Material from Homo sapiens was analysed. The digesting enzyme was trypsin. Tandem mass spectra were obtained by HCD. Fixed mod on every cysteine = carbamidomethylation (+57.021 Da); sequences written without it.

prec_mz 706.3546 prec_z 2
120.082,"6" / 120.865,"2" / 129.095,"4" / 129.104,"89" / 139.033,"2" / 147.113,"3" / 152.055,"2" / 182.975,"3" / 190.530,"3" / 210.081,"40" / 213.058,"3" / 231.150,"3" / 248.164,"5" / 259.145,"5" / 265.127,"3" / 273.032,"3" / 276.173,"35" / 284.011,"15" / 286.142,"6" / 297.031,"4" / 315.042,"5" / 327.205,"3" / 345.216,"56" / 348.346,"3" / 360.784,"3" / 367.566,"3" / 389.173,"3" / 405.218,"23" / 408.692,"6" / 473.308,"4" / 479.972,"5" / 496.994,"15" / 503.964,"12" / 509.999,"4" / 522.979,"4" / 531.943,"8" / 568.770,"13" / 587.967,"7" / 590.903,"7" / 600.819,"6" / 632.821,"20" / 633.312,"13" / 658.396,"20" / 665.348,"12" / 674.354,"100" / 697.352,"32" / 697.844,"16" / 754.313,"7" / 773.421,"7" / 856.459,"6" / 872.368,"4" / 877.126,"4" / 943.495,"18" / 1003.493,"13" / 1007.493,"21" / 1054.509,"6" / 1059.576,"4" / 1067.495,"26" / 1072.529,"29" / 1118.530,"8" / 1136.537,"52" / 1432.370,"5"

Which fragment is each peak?
147.113 y1+
248.164 y2+
345.216 y3+
473.308 y4+
658.396 y6+
773.421 y7+
1007.493 y9+
1136.537 y10+
568.770 y10++
632.821 y11++
276.173 b2+
405.218 b3+
754.313 b6+
1067.495 b9+
129.104 y1-H2O+
327.205 y3-H2O+
856.459 y8-CH4SO+
943.495 y9-CH4SO+
1118.530 y10-H2O+
600.819 y11-CH4SO++
259.145 b2-NH3+
1003.493 b9-CH4SO+
674.354 p-CH4SO++
697.352 p-H2O++
697.844 p-NH3++
120.082 imm(F)

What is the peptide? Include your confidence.
FKESM[Oxidation]DANKPTK
P(correct): 0.99
Competing matches: none close

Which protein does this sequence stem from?
Growth arrest-specific protein 2 (GAS2, O43903), residues 78 to 89.

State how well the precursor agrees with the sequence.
+9.4 ppm, based on a calculated m/z of 706.3479.

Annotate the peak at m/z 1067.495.
The ion b9+ gives the peak at m/z 1067.495; it corresponds to the first 9 residues (FKESMDANK), charge 1+.

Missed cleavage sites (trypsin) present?
The count is 1, after K2.